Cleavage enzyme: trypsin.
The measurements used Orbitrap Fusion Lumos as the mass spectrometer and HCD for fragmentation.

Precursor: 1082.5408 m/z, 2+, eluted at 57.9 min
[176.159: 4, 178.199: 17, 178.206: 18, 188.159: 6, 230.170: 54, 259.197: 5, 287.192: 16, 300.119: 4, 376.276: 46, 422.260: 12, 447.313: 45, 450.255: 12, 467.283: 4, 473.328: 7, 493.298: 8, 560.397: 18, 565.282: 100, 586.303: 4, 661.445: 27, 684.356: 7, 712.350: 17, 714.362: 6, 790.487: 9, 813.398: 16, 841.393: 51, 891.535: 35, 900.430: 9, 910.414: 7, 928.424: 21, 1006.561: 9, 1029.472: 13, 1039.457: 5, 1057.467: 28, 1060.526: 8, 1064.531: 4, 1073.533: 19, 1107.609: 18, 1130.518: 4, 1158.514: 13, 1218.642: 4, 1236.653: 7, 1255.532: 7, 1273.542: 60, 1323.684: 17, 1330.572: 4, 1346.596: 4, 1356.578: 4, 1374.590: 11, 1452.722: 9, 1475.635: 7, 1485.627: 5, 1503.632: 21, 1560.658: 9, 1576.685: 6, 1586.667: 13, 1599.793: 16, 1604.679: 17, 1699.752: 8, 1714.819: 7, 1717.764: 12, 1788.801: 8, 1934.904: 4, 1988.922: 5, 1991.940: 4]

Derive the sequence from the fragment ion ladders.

Neutral precursor mass: 2163.067 Da, from m/z 1082.5408 at charge 2+.

y series, read from the C-terminus, beginning at water plus a proton (19.018):
y1 376.276: +357.258 = K(+229.16)
y2 447.313: +71.037 = A
y3 560.397: +113.084 = L/I
y4 661.445: +101.048 = T
y5 790.487: +129.042 = E
y6 891.535: +101.048 = T
y7 1006.561: +115.026 = D
y8 1107.609: +101.048 = T
y9 1236.653: +129.044 = E
y10 1323.684: +87.031 = S
y11 1452.722: +129.038 = E
y12 1599.793: +147.071 = F
y13 1714.819: +115.026 = D
From the end of the y ladder to the whole peptide (MH+): 449.26 = a mass that would fit G + Y, after taking off the terminal +229.16

The b series is read from the N-terminus and starts from a proton (1.007):
b1 287.192: +286.185 = G with the terminal +229.16
b2 450.255: +163.063 = Y
b3 565.282: +115.027 = D
b4 712.350: +147.068 = F
b5 841.393: +129.043 = E
b6 928.424: +87.031 = S
b7 1057.467: +129.043 = E
b8 1158.514: +101.047 = T
b9 1273.542: +115.028 = D
b10 1374.590: +101.048 = T
b11 1503.632: +129.042 = E
b12 1604.679: +101.047 = T
b13 1717.764: +113.085 = L/I
b14 1788.801: +71.037 = A
What remains between the final b ion and the whole peptide (MH+, less water)? 357.26 = K(+229.16)

Sequence matched: (tmt)-GYDFESETDTETIAK(tmt) (theoretical mass 2163.063 Da). The mass differences alone cannot distinguish L from I.

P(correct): 99%
Explained peaks: 565.282 [b3]; 1273.542 [b9]; 230.170 [tag ion]; 841.393 [b5]; 376.276 [y1]; 447.313 [y2]; 891.535 [y6]; 1057.467 [b7]; 661.445 [y4]; 928.424 [b6]; 1503.632 [b11]; 1073.533 [precursor-H2O 2+]; 560.397 [y3]; 1107.609 [y8]; 1323.684 [y10]; 712.350 [b4]; 1604.679 [b12]; 813.398 [a5]; 1599.793 [y12]; 287.192 [b1]; 1158.514 [b8]; 1029.472 [a7]; 1586.667 [b12-H2O]; 450.255 [b2]; 1717.764 [b13]; 422.260 [a2]; 1374.590 [b10]; 790.487 [y5]; 1006.561 [y7]; 1452.722 [y11]; 900.430 [a6]; 1788.801 [b14]; 1699.752 [b13-H2O]; 1255.532 [b9-H2O]; 1714.819 [y13]; 1475.635 [a11]; 684.356 [a4]; 910.414 [b6-H2O]; 1236.653 [y9]; 1576.685 [a12]; 1485.627 [b11-H2O]; 259.197 [a1]; 1039.457 [b7-H2O]; 1218.642 [y9-H2O]; 1356.578 [b10-H2O]; 1130.518 [a8]; 1346.596 [a10]